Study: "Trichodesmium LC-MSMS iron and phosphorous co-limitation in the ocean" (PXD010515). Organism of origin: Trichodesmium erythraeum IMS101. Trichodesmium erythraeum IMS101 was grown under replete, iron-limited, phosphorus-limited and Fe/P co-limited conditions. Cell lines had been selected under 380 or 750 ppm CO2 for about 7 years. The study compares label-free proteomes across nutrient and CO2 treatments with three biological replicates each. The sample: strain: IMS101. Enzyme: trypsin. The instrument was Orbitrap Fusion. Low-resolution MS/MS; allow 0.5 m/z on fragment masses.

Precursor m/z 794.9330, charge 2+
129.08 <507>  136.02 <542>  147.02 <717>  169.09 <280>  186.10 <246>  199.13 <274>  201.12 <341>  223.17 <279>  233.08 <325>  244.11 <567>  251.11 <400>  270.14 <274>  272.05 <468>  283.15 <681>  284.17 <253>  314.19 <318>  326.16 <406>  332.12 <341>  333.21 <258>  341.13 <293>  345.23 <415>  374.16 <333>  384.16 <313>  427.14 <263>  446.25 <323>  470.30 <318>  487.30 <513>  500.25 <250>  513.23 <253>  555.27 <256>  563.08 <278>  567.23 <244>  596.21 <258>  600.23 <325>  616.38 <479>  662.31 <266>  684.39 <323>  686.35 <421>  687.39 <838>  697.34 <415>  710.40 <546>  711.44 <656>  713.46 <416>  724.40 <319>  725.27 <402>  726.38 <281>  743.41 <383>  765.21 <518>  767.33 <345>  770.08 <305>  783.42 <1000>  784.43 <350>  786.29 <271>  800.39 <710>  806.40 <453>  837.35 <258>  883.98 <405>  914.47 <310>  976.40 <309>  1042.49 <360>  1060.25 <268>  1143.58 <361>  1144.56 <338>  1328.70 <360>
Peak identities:
y1-H2O 129.08
y1 147.02
a2 233.08
y4 374.16
b4 446.25
y5 487.30
y6 616.38
y7 687.39
y14²⁺ 713.46
y8 800.39
y10 1042.49
y11 1143.58
y13 1328.70
Rank 1: YPGQTELLAEIAGVK 99%
Monoisotopic mass: 1587.8508 Da
Precursor mass error: +0.4 ppm
Intensity explained: 25%
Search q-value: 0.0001
Protein: 4-hydroxythreonine-4-phosphate dehydrogenase (pdxA, Q10ZN5)
Location: 135-149
Taxon: Trichodesmium erythraeum